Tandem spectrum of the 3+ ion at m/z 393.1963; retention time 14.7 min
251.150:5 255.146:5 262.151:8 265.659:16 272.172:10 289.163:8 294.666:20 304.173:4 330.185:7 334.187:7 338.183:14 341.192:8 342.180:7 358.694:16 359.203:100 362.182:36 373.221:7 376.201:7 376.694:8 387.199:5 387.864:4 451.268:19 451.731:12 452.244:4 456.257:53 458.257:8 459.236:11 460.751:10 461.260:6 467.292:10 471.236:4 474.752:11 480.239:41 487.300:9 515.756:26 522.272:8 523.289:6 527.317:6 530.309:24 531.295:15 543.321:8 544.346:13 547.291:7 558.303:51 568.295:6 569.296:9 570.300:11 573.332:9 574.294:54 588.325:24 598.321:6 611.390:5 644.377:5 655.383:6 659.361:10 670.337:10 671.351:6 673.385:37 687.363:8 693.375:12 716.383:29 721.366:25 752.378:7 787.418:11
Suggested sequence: FAGDAGAHLYR (high, 99%)
Theoretical neutral mass: 1176.5676 Da | Mass error: -0.5 ppm | Protein match: Non-ribosomal peptide synthase MxaA (MXAN_4525, Q1D3T0) | Measured neutral mass: 1176.567 Da | Order not shown by the fragments: Y10-R11
Explained peaks:
- y2, 338.183
- y3, 451.268
- y4, 588.325
- y4++, 294.666
- y5, 659.361
- y5++, 330.185
- y6, 716.383
- y6++, 358.694
- y7, 787.418
- y8++, 451.731
- y9++, 480.239
- y10++, 515.756
- y9-H2O++, 471.236

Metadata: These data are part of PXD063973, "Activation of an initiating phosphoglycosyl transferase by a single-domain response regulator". Species of origin: Myxococcus xanthus DK 1622. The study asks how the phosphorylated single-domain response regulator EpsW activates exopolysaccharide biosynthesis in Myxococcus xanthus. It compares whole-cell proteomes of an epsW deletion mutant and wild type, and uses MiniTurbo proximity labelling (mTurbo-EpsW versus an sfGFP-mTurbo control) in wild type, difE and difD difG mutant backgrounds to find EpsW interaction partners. Sample details: strain: DK1622 background; material: cells. Cleavage enzyme: trypsin. Measured on Orbitrap Exploris 480 (HCD).